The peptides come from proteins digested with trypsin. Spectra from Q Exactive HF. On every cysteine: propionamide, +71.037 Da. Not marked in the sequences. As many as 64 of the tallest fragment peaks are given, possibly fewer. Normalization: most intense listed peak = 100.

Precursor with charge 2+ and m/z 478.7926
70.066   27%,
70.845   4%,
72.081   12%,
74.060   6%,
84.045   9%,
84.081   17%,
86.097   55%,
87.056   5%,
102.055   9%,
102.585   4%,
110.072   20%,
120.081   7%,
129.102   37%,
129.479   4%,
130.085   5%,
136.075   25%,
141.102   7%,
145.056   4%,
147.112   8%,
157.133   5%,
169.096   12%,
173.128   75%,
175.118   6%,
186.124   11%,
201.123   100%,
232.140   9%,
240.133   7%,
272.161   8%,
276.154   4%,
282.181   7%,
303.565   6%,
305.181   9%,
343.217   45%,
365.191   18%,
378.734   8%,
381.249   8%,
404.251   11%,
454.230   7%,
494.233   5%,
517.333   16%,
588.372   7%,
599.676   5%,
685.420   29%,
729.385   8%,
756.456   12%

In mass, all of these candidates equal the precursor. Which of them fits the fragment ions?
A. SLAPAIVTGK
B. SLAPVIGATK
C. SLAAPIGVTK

Choice A, SLAPAIVTGK.

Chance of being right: 99%
Fragment matches: 201.123 is b2 | 173.128 is a2 | 86.097 is immonium L/I | 343.217 is y7²⁺ | 129.102 is y1-H2O | 685.420 is y7 | 70.066 is immonium P | 84.081 is immonium K-NH3 | 517.333 is y5 | 756.456 is y8 | 72.081 is immonium V | 169.096 is internal AP | 404.251 is y4 | 186.124 is y2-H2O | 305.181 is y3 | 381.249 is internal PAIV | 147.112 is y1 | 378.734 is y8²⁺ | 272.161 is b3 | 141.102 is internal AP-CO | 588.372 is y6 | 282.181 is internal LAP | 240.133 is internal APA | 74.060 is immonium T | 130.085 is y1-NH3